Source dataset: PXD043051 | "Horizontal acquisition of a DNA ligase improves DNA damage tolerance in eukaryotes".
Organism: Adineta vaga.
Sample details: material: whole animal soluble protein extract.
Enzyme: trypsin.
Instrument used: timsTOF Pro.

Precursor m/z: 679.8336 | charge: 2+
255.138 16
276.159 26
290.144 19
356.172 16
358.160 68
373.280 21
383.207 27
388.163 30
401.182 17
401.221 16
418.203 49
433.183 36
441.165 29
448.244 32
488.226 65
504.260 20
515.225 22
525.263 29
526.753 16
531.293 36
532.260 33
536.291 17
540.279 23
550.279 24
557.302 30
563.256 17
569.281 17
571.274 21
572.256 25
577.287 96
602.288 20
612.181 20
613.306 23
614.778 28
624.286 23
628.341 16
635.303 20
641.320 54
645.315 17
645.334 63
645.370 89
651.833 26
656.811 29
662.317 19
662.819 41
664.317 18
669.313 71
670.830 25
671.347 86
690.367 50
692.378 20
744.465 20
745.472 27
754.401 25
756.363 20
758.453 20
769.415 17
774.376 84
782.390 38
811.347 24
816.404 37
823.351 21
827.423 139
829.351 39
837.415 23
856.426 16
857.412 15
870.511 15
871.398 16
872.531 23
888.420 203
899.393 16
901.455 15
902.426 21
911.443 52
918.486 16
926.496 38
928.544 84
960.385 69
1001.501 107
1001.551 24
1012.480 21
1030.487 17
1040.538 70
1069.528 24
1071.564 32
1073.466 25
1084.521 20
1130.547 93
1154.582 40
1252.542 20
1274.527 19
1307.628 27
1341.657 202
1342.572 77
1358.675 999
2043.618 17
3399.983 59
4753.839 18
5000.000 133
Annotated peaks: 290.14 (y2), 418.20 (y3), 531.29 (y4), 645.33 (y5), 774.38 (y6), 888.42 (y7), 1001.50 (y8), 1130.55 (y9), 358.16 (b3), 1069.53 (b9), 401.18 (y3-NH3), 756.36 (y6-H2O), 871.40 (y7-NH3), 811.35 (b7-NH3), 670.83 (precursor-H2O 2+)
Peptide: VEELNENIQDR (very strong, 99%)
Chemical formula: C55H91N17O23
Calculated mass: 1357.6474 Da
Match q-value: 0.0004
Neutral mass: 1357.653 Da
Order not shown by the fragments: V1-E2, D10-R11
Likely interfering peptide: WTLMC(cam)PHQC(cam)K (2+, m/z 680.81): 401.22 (b3), 532.26 (b4), 669.31 (y5), 829.35 (y6), 960.39 (y7), 1073.47 (y8)